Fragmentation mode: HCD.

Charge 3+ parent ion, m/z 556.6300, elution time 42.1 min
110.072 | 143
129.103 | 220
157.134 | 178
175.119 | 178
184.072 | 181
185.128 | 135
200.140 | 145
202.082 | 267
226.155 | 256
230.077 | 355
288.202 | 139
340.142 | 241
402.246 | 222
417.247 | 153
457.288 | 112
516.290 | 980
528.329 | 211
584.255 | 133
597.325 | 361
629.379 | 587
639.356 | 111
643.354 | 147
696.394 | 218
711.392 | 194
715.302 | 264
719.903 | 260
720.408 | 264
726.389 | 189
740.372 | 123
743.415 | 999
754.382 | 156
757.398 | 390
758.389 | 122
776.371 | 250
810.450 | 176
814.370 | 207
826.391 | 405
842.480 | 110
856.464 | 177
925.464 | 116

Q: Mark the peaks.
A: 175.12 -> y1, 288.20 -> y2, 402.25 -> y3, 516.29 -> y4, 629.38 -> y5, 743.42 -> y6, 842.48 -> y7, 719.90 -> y12^2, 230.08 -> b2, 826.39 -> b7, 925.46 -> b8, 726.39 -> y6-17, 711.39 -> y12-17^2, 202.08 -> a2, 226.16 -> int PK, 597.33 -> int PKLEE, 696.39 -> int PKLEEV, 720.41 -> y12^2 13C

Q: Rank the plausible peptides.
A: NDPKLEEVNLNNIR - almost certain

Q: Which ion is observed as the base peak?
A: m/z 743.415 represents y6, namely the last 6 residues (NLNNIR), charge 1+.

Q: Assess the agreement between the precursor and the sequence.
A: m/z (calc) = 556.6286; error = +2.6 ppm.